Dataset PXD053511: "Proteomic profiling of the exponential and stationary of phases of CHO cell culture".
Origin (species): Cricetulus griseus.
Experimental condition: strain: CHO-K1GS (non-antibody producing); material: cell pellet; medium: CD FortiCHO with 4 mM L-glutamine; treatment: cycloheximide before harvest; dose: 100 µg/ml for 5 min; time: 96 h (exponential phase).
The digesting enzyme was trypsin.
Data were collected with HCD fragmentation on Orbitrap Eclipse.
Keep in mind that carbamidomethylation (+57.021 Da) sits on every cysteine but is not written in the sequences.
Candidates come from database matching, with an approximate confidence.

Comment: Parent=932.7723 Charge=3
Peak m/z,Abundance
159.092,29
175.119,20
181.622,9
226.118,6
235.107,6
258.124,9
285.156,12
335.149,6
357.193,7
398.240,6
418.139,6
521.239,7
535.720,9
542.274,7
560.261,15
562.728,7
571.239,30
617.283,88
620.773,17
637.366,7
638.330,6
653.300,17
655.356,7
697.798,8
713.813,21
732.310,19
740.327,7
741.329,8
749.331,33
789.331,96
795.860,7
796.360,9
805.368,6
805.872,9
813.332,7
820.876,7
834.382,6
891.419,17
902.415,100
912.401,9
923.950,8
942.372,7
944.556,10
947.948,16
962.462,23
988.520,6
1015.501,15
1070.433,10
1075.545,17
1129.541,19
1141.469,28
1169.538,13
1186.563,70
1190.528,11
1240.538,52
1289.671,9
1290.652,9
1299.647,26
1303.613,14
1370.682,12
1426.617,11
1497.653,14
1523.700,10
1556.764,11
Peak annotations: 902.415 y8, 789.331 y7, 617.283 y5, 1186.563 y11, 1240.538 b11, 749.331 b13^2+, 571.239 b10^2+, 159.092 imm W, 1141.469 b10, 1299.647 y12, 713.813 b12^2+, 175.119 y1, 1129.541 y10, 732.310 y6, 653.300 b6, 620.773 b11^2+, 947.948 b17^2+, 560.261 y4, 1015.501 y9, 1497.653 b13, 1169.538 y11-17, 1370.682 y13, 285.156 internal LGN, 1426.617 b12, 1556.764 y14, 1070.433 b9, 258.124 internal WA, 535.720 b9^2+, 805.872 b14^2+, 357.193 internal AVW, 740.327 b13-18^2+, 942.372 b8, 562.728 b10-17^2+, 813.332 b7, 335.149 y2, 226.118 internal PQ, 418.139 internal CEQ, 398.240 internal LGNI, 834.382 b15^2+
Candidate: SSHQNVCEQAVWALGNIIGDGPQCR, confident, 99%
PTMs: only the fixed ones | Calculated mass: 2795.2868 Da | Error: +3.0 ppm | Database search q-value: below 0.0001 | Taxon: Cricetulus griseus